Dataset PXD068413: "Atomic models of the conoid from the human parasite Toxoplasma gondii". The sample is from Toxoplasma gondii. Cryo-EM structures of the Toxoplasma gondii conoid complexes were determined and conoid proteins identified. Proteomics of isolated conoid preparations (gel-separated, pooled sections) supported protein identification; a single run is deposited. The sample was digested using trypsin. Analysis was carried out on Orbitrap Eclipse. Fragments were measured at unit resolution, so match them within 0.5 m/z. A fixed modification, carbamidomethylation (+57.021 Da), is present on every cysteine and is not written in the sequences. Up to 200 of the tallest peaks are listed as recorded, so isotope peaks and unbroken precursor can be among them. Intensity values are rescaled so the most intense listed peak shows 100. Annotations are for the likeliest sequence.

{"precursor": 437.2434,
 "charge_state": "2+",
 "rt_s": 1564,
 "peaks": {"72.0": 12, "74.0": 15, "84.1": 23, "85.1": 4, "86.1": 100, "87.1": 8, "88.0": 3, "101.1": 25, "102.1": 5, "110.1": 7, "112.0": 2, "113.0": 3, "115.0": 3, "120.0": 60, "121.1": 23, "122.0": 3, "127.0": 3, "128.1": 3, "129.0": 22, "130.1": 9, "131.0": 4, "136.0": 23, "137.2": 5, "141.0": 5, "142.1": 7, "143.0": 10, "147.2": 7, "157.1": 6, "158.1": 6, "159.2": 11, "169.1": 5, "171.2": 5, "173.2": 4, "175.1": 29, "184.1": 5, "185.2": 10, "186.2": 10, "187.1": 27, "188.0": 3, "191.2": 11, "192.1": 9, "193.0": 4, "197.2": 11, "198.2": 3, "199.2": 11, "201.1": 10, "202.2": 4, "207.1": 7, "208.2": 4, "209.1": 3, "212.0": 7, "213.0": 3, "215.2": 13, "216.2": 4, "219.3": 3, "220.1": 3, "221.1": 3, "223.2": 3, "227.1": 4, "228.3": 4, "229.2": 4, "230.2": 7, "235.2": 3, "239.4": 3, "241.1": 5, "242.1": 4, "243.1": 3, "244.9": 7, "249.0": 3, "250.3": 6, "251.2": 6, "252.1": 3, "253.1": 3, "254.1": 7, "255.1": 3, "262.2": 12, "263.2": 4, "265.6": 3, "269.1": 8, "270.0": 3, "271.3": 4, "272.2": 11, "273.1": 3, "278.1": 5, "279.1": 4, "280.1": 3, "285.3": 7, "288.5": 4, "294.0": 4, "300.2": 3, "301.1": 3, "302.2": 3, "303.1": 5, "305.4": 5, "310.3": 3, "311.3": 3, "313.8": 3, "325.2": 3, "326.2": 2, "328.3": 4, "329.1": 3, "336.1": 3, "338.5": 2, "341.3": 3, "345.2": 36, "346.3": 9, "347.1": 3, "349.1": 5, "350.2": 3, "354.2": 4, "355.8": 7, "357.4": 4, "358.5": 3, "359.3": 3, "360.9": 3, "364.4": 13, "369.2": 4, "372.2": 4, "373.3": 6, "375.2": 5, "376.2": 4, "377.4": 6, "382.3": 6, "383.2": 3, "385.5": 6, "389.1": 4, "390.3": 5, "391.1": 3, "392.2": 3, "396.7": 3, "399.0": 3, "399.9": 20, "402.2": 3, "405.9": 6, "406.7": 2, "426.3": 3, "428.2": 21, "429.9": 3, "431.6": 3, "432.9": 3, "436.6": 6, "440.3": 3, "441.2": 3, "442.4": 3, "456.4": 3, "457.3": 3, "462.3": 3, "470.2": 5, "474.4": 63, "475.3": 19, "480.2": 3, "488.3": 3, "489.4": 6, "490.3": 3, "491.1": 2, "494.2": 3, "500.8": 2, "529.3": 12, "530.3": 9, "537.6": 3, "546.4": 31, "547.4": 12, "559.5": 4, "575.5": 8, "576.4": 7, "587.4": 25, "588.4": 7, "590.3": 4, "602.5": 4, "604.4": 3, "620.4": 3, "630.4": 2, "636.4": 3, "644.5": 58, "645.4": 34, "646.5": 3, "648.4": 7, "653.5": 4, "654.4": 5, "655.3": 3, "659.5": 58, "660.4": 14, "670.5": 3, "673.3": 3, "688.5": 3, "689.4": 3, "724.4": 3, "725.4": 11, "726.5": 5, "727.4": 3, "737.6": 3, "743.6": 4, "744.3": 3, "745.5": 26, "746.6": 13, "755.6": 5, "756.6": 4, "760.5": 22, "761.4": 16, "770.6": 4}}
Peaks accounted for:
175.1,y1
345.2,y3
474.4,y4
587.4,y5
644.5,y6
745.5,y7
129.0,b2
230.2,b3
529.3,b6
269.1,b4-H2O
101.1,a2
428.2,parent-H2O²⁺
86.1,immonium L/I
475.3,y4 M+1
588.4,y5 M+1
746.6,y7 M+1
Possible identities:
#1 GATGLEGLR	high, 99%
Modified residues: none
Elemental formula: C36H64N12O13
Precursor mass error: +0.8 ppm
Cleavages seen: 6 of 8
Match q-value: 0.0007
Source protein: Transmembrane protein (TGME49_289360, S8EWW9)
Organism: Toxoplasma gondii
Residues the ladder does not order: G1-A2, G7-L8